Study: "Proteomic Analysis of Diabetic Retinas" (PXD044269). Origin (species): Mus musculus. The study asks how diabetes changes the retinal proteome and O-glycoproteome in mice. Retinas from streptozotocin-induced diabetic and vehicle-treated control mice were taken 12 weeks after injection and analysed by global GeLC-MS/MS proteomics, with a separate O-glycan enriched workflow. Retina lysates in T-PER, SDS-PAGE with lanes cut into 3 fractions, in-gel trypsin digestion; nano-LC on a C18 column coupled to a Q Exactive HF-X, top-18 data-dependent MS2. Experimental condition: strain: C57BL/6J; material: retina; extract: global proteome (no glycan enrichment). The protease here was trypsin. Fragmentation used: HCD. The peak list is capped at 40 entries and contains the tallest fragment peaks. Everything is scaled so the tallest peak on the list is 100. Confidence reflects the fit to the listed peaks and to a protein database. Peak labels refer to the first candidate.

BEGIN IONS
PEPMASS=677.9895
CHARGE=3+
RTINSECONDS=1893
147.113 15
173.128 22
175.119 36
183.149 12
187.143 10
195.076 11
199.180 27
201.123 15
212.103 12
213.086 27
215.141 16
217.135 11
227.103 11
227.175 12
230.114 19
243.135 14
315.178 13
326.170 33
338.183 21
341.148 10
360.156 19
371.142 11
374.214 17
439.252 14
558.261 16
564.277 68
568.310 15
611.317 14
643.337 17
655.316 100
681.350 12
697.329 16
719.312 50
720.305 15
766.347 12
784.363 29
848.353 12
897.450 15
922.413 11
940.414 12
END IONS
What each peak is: 175.12: y1; 195.08: b2-H2O; 213.09: b2; 315.18: y3-CH4SO; 326.17: b3; 360.16: y6(2+); 439.25: b4; 558.26: y5-CH4SO; 655.32: y6-CH4SO; 697.33: b6; 719.31: y6; 766.35: b7-H2O; 784.36: b7; 848.35: y7; 940.41: b9-H2O
Assignment: PDLLEESSSLLEPNEM(ox)GR (very likely, 90%)
Modifications: oxidation on M16 | Elemental formula: C84H138N22O34S | Theoretical neutral mass: 2030.9467 Da | Mass error: +0.0 ppm | Share of listed intensity explained: 49% | Cleavages seen: 8 of 17 | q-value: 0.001 | Source protein: V-type proton ATPase 116 kDa subunit a 1 (Atp6v0a1, Q9Z1G4) | Taxon: Mus musculus | Specificity: one end was not made by the enzyme